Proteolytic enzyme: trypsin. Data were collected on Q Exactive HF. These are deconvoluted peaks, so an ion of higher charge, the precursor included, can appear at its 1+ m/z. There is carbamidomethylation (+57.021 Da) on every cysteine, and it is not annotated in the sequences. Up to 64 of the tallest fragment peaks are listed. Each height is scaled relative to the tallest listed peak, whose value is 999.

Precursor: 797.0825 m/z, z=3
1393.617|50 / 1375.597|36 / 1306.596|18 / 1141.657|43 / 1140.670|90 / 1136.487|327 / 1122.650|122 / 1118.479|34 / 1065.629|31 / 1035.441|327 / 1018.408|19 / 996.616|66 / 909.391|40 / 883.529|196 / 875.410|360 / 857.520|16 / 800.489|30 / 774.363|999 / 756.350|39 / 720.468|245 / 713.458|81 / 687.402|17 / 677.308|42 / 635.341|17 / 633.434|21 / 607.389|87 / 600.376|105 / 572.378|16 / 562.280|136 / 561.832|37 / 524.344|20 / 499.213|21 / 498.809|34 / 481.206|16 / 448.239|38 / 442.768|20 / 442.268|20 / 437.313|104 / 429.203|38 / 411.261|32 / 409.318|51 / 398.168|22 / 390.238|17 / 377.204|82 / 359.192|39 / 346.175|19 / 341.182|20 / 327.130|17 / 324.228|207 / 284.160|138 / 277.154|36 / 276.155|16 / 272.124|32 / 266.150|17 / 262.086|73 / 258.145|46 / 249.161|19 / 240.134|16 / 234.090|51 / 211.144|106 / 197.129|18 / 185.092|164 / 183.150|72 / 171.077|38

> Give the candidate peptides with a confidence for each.
SPVPLLIYLSGLTCTPDNATEK
ID confidence: 99%
Not ruled out: nothing close

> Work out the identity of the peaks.
int(PL-CO) (183.150) | b(2) (185.092) | int(PV) (197.129) | int(PL) (211.144) | int(TC-CO) (234.090) | int(IY-CO) (249.161) | y(2)-H2O (258.145) | int(TC) (262.086) | b(3)-H2O (266.150) | y(2) (276.155) | int(IY) (277.154) | b(3) (284.160) | int(PLL) (324.228) | int(PDN) (327.130) | y(3)-H2O (359.192) | y(3) (377.204) | int(LIY) (390.238) | int(PDNA) (398.168) | y(8)-H2O 2+ (429.203) | int(PLLI) (437.313) | y(4) (448.239) | int(PDNAT) (499.213) | y(5) (562.280) | int(PLLIY) (600.376) | b(6) (607.389) | int(PVPLLI) (633.434) | y(6) (677.308) | int(PLLIYL) (713.458) | b(7) (720.468) | y(7)-H2O (756.350) | y(7) (774.363) | y(8) (875.410) | b(8) (883.529) | b(9) (996.616) | y(9)-NH3 (1018.408) | y(9) (1035.441) | b(10)-H2O (1065.629) | y(10)-H2O (1118.479) | b(11)-H2O (1122.650) | y(10) (1136.487) | b(11) (1140.670) | y(12) (1306.596) | y(13)-H2O (1375.597) | y(13) (1393.617)

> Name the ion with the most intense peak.
What appears at m/z 774.363 is y(7), namely the last 7 residues (PDNATEK), charge 1+.

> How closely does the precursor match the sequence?
Theoretical m/z 797.0822; mass error +0.4 ppm.

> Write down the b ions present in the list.
b2, b3, b6, b7, b8, b9 and b11.

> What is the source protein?
S-formylglutathione hydrolase (BJF96_g4473, A0AA44WLR5), residues 43 to 64 (not unique: other genes encoding it, 1).